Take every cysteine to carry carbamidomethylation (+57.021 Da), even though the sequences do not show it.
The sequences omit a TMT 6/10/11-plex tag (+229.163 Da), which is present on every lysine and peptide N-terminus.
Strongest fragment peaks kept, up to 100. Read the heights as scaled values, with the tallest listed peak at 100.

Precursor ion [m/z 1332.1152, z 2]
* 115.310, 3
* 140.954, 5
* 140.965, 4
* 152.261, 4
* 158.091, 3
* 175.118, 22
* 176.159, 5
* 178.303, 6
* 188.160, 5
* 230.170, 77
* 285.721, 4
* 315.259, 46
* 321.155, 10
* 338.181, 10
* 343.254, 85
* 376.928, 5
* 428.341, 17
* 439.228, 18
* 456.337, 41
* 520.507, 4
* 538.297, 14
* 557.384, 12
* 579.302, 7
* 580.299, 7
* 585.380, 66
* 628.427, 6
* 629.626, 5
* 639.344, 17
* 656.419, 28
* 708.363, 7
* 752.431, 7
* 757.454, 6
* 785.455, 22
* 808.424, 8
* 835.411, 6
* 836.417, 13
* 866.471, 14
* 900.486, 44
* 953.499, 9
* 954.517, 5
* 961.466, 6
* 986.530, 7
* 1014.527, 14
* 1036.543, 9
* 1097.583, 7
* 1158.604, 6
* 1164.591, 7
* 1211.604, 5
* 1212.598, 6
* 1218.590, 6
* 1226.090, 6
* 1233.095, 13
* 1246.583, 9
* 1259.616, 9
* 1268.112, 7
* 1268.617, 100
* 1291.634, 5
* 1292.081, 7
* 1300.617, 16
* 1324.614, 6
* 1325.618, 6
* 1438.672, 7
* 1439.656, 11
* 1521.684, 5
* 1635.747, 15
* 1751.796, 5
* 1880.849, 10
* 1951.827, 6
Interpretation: LIEAEDNM(+15.99)NCQM(+15.99)SNITVTYR (almost certain)
PTMs: oxidation on M8 and oxidation on M12; Molecular formula: C106[13C]4H180N29[15N]O40S3; Calculated monoisotopic mass: 2662.2240 Da; Matched intensity: 62%; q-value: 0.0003; Neutral mass: 2662.216 Da
Labelled peaks:
y1-NH3 158.091
y1 175.118
cleaved tag 230.170
a1 315.259
y2-NH3 321.155
y2 338.181
b1 343.254
a2 428.341
y3 439.228
b2 456.337
y4 538.297
a3 557.384
b3 585.380
y5 639.344
b4 656.419
y6 752.431
b5 785.455
y7 866.471
b6 900.486
y8 953.499
a7 986.530
b7 1014.527
y9-CH4SO 1036.543
y10-CH4SO 1164.591
b9-CH4SO 1211.604
b9-CH4SO 13C 1212.598
y12-CH4SO 1438.672

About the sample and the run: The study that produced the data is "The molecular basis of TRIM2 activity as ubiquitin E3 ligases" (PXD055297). Species in the dataset: Homo sapiens and Mus musculus. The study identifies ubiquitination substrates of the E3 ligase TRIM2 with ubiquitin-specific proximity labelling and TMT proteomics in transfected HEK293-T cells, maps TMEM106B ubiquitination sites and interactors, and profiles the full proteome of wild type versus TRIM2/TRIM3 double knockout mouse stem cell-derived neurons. The sample: method: TMT isobaric labelling, high pH reversed-phase fractionation, nanoLC-MS/MS DDA; fraction: fraction 10. Enzyme used for proteolysis: trypsin. Fragmentation method: HCD.